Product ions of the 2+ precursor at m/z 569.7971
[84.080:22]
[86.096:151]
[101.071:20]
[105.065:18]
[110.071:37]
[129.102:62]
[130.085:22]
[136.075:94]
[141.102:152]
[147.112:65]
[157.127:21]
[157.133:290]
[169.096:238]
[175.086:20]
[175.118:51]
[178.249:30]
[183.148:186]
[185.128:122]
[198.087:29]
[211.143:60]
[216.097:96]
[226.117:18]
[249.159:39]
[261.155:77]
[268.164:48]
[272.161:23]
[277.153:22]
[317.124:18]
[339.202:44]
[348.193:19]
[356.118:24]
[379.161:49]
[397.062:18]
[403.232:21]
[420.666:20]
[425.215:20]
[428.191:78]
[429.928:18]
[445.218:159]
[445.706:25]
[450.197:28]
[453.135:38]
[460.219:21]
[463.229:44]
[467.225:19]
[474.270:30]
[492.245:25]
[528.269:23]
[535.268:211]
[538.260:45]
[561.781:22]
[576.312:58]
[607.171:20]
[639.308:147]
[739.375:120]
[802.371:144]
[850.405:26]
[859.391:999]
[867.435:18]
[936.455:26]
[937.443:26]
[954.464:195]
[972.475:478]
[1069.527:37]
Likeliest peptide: ALSQYLW(ox)NK
Confidence: 75%
Explained peaks:
84.080 → K-NH3 immonium
86.096 → L/I immonium
101.071 → Q immonium
129.102 → y1-H2O
130.085 → y1-NH3
136.075 → Y immonium
147.112 → y1
157.133 → a2
185.128 → b2
261.155 → y2
272.161 → b3
379.161 → int(SQY)
445.218 → y3-H2O
463.229 → y3
492.245 → int(LSQY)
576.312 → y4
739.375 → y5
850.405 → y6-NH3
867.435 → y6
936.455 → y7-H2O
937.443 → y7-NH3
954.464 → y7

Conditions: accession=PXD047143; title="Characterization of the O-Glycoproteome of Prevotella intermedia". Species sampled: Prevotella intermedia ATCC 25611 = DSM 20706. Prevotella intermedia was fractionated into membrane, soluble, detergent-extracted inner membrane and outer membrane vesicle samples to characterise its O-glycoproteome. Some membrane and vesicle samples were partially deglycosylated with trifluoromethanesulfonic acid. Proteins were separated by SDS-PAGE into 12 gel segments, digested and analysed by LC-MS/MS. Sample conditions: strain: ATCC 25611. Digestion protease: trypsin. Spectra from Orbitrap Fusion Lumos.